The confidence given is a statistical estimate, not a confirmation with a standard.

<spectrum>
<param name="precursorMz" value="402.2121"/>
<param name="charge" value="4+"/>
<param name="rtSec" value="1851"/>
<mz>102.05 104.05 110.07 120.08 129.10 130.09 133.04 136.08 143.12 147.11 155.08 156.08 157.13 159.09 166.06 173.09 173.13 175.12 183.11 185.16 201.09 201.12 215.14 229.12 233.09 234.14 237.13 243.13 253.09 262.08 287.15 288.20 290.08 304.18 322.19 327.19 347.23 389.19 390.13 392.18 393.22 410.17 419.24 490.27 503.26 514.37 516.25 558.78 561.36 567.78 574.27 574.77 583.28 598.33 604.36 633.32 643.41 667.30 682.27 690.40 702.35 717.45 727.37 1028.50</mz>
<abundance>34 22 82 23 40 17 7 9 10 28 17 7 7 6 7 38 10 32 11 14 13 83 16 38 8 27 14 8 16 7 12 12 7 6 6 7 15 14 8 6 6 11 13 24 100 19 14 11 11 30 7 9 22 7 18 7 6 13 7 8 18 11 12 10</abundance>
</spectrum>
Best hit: IDLVHDSVENHLSK
ID confidence: almost certain
Monoisotopic mass: 1604.8158 Da | Mass error: +2.2 ppm | Share of listed intensity explained: 39% | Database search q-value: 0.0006 | Precursor neutral mass: 1604.819 Da | Order taken from the database: I1-D2, L3-V4, D6-V8, N10-H11
Marked peaks: 102.05 is imm. E, 110.07 is imm. H, 129.10 is y1-H2O+, 130.09 is y1-NH3+, 147.11 is y1+, 201.12 is a2+, 229.12 is b2+, 234.14 is y2+, 347.23 is y3+, 389.19 is y10+++, 574.27 is y10-H2O++, 574.77 is y10-NH3++, 583.28 is y10++, 598.33 is y5+, 727.37 is y6+, 1028.50 is y9+

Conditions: This one is from Actinia fragacea. Sample details: extract: SDT buffer protein extract, trypsin digest. Protease for the digest: trypsin. Analysis was carried out on Q Exactive HF.